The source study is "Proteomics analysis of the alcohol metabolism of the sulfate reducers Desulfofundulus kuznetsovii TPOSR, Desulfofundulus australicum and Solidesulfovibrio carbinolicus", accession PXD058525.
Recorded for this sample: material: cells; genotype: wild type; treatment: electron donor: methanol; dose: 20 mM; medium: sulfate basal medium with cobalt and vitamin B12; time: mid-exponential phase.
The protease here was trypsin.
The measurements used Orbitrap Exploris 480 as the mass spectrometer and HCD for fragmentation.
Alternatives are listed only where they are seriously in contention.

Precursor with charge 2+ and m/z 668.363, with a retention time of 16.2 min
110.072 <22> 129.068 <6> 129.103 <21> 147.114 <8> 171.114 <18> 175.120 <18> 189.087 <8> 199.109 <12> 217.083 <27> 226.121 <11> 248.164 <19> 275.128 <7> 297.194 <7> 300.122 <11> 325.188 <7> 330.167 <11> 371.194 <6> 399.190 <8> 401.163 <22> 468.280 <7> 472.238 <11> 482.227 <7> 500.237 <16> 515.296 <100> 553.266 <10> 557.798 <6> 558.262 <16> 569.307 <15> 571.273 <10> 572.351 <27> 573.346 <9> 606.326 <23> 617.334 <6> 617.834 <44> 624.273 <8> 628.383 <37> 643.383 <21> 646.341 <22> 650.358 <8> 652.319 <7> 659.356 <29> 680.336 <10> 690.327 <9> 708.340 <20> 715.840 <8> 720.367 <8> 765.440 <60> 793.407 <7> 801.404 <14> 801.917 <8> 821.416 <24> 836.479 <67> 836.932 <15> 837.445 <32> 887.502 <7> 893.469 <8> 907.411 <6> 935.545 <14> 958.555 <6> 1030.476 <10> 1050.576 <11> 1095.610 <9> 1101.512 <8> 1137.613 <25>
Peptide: TPSDVAHIPTAAR (0.90)
Formula: C57H94N18O19; Theoretical neutral mass: 1334.6943 Da; Share of listed intensity explained: 58%; Bond coverage: 9 of 12; Neutral mass: 1334.711 Da; Residues the ladder does not order: P9-A12
Fragment assignments:
110.072,Imm-H
171.114,a2
175.120,y1
199.109,b2
300.122,int. PSD
399.190,int. PSDV
401.163,b4
468.280,y9^2
482.227,b5-H2O
500.237,b5
515.296,y5
553.266,b6-H2O
569.307,y11^2
571.273,b6
617.834,y12^2
628.383,y6
659.356,parent-H2O^2
680.336,a7
690.327,b7-H2O
708.340,b7
765.440,y7
821.416,b8
836.479,y8
935.545,y9
1050.576,y10
1137.613,y11
Probable second peptide in the scan: TDIATMHHHAMIAPGAVTK [z=3] - y1 147.114, b2 217.083, y2 248.164, b3 330.167, y7 643.383, y9 887.502, b8 907.411, y11 1095.610